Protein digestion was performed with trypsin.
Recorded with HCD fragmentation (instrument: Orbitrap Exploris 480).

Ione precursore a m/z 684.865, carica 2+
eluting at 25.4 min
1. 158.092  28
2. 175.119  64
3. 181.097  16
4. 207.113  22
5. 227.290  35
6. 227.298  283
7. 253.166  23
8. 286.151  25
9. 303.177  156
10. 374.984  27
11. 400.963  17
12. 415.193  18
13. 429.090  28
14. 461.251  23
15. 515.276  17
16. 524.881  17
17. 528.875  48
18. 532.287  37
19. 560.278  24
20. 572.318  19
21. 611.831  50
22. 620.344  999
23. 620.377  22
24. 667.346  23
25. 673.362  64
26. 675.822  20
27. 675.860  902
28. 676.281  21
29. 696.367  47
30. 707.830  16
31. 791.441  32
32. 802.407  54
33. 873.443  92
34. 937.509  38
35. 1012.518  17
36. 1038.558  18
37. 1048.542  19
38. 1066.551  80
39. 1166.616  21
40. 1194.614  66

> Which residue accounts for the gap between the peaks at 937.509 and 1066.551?
The gap amounts to 129.042; the matching residue is glutamate (E) at residue mass 129.043.

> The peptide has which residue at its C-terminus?
Residue: arginine (R).

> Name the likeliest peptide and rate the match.
EPLRAELQEGAR
Probability: 99%

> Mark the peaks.
y1: 175.119
y3: 303.177
y5: 560.278
y6: 673.362
y7: 802.407
y8: 873.443
y9^2+: 515.276
y11^2+: 620.344
b6: 696.367
b8: 937.509
b9: 1066.551
b11: 1194.614
y1-NH3: 158.092
y3-NH3: 286.151
y4-NH3: 415.193
y9-NH3: 1012.518
y11-NH3^2+: 611.831
b7-H2O: 791.441
b9-H2O: 1048.542
a9: 1038.558
a11: 1166.616
precursor-H2O^2+: 675.860